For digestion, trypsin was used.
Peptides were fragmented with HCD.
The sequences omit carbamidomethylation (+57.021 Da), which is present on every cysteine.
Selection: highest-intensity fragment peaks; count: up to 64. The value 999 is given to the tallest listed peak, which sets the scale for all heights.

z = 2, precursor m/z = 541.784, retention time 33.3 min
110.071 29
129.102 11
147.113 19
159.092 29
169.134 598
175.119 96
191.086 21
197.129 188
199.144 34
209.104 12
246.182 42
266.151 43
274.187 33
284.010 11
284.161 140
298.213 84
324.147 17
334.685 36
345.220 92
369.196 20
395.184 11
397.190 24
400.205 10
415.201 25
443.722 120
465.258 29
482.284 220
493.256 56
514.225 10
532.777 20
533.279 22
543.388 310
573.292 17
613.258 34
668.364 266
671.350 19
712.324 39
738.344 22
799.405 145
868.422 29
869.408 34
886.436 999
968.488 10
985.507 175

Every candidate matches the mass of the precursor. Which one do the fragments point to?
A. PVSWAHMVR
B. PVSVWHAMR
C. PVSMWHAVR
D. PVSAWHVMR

C fits best. The b and y ions that match come to 10 for A, 9 for B, 15 for C and 9 for D.

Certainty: 99%
Matched peaks: 110.071 = immonium H | 159.092 = immonium W | 169.134 = a2 | 175.119 = y1 | 197.129 = b2 | 209.104 = int. HA | 266.151 = b3-H2O | 274.187 = y2 | 284.161 = b3 | 324.147 = int. WH | 334.685 = y5++ | 395.184 = int. WHA | 397.190 = b4-H2O | 400.205 = y6++ | 415.201 = b4 | 443.722 = y7++ | 465.258 = y4-NH3 | 482.284 = y4 | 493.256 = y8++ | 532.777 = prec-H2O++ | 533.279 = prec-H2O++ 13C | 668.364 = y5 | 738.344 = b6 | 799.405 = y6 | 868.422 = y7-H2O | 869.408 = y7-NH3 | 886.436 = y7 | 985.507 = y8